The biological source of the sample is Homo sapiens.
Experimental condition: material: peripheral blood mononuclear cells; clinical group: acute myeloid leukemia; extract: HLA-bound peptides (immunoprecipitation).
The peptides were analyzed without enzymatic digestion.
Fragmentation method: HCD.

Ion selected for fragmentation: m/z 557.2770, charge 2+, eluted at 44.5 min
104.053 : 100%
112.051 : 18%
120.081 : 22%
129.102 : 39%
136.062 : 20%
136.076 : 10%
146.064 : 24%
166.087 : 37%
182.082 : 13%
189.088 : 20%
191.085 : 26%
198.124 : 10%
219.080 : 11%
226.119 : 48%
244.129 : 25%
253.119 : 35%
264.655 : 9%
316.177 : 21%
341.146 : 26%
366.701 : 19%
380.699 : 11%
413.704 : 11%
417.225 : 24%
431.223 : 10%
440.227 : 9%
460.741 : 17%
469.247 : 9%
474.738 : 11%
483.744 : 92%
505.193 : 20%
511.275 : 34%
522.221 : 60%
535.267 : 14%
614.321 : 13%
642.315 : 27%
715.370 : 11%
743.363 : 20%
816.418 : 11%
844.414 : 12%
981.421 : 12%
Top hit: RRSQMTTSF - secure, 98%
Modifications: none; Formula: C45H76N16O15S; Calculated mass: 1112.5397 Da; Bond coverage: 4 of 8; Organism: Homo sapiens
Interpreted peaks: 104.053 -> imm. M, 120.081 -> imm. F, 166.087 -> y1, 253.119 -> y2, 264.655 -> b4²⁺, 380.699 -> b6²⁺, 431.223 -> b7²⁺, 474.738 -> b8²⁺, 511.275 -> b4-NH3, 642.315 -> b5-NH3, 743.363 -> b6-NH3, 844.414 -> b7-NH3